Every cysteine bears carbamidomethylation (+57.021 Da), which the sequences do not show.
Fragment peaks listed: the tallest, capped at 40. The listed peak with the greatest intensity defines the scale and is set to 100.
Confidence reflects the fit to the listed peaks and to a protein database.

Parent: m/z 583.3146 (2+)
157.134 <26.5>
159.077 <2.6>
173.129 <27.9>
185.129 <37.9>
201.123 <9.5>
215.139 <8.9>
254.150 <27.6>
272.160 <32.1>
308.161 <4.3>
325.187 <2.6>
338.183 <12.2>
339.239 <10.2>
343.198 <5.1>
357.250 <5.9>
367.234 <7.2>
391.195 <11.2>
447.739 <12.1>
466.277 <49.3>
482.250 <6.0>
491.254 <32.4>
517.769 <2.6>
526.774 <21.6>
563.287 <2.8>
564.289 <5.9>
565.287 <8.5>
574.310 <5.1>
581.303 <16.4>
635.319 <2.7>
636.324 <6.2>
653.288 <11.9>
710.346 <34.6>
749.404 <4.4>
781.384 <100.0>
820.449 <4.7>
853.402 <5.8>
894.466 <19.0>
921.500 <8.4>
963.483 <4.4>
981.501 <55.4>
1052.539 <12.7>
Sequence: LASIAEDYRK [99%]
Molecular formula: C51H84N14O17
Precursor mass error: +0.7 ppm
Matched intensity: 85%
Protein: GTPase-activating protein and VPS9 domain-containing protein 1 (GAPVD1, Q14C86)
Measured neutral mass: 1164.615 Da
Peak identities:
y3 +YRK	466.277
y4 +D	581.303
y5 +E	710.346
y6 +A	781.384
y6++	391.195
y7 +I	894.466
y7++	447.739
y8 +S	981.501
y8++	491.254
y9 +A	1052.539
y9++	526.774
b2 +LA	185.129
b3 +S	272.160
y4-H2O	563.287
y8-H2O	963.483
y8-H2O++	482.250
y9-H2O++	517.769
b3-H2O	254.150
b4-H2O	367.234
a2	157.134
p-H2O++	574.310
AS internal	159.077
SI-CO internal	173.129
SI internal	201.123
ASIA internal	343.198

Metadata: The biological source of the sample is Homo sapiens. The method of fragmentation was HCD.